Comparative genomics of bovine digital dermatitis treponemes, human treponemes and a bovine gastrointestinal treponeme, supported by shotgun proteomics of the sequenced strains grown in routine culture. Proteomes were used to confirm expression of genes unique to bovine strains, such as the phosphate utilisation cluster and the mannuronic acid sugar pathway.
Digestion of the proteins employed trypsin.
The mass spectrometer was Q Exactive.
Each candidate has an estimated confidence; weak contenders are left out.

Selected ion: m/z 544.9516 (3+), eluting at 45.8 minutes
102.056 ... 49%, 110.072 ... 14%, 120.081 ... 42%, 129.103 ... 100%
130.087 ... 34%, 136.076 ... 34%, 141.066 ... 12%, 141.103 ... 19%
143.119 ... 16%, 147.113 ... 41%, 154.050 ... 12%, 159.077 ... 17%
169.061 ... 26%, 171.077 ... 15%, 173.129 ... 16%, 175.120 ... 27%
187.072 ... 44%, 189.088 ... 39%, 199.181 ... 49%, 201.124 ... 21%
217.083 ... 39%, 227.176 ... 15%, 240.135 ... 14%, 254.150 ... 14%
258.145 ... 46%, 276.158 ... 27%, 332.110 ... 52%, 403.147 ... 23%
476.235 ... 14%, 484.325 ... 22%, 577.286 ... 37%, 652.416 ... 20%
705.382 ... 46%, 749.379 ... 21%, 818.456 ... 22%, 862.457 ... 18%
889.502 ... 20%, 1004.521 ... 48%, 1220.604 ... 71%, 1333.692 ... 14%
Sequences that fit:
  EGLLSEDALKTAEEK (very strong)
Modifications: none
Elemental formula: C69H117N17O28
Error: +4.6 ppm
Explained intensity: 75%
Cleavages seen: 11 of 14
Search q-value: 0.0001
Protein: Ribosome-recycling factor (frr, A0AA87TEF2)
Precursor neutral mass: 1631.833 Da
Fragment annotation: {"a1": 102.056, "y1-H2O": 129.103, "y1-NH3": 130.087, "y1": 147.113, "a2": 159.077, "b2-H2O": 169.061, "int(LS-CO)": 173.129, "b2": 187.072, "int(SE-CO)": 189.088, "int(LL-CO)": 199.181, "int(LS)": 201.124, "int(SE)": 217.083, "int(LL)": 227.176, "y2-H2O": 258.145, "y2": 276.158, "int(SED)": 332.110, "int(SEDA)": 403.147, "y4": 476.235, "y5": 577.286, "y6": 705.382, "y7": 818.456, "y8": 889.502, "y9": 1004.521, "y11": 1220.604, "y12": 1333.692}